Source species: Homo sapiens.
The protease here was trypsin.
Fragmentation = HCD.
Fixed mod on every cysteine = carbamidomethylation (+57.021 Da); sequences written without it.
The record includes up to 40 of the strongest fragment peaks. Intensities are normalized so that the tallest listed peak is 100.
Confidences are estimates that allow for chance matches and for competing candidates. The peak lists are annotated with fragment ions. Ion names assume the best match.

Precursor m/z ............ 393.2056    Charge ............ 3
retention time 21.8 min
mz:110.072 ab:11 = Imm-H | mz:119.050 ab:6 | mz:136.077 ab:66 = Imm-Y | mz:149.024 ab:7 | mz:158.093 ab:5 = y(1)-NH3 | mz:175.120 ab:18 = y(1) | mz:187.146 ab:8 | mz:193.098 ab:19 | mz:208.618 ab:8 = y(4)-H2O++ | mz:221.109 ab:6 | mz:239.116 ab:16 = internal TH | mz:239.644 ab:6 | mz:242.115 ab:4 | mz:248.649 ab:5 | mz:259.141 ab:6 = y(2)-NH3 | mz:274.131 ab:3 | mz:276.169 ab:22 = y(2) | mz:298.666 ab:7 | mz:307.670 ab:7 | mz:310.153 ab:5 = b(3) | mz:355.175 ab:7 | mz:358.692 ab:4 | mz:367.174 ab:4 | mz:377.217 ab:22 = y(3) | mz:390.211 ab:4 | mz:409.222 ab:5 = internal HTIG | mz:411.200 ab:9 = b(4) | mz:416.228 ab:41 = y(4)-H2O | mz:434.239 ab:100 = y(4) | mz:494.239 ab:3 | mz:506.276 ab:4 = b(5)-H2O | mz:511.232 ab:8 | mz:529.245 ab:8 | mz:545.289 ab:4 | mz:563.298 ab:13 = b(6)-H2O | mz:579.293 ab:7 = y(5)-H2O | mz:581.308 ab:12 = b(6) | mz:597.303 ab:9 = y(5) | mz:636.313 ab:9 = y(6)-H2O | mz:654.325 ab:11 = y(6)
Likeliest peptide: ATHTIGYGTTR (99%)
Molecular formula: C50H80N16O17
Monoisotopic mass: 1176.5887 Da
Mass error: +5.3 ppm
Protein match: Leucine-rich repeat transmembrane protein FLRT1 (FLRT1, Q9NZU1)
Position in protein: 649-659
Neutral mass: 1176.595 Da
Stretches of unproven order: A1-H3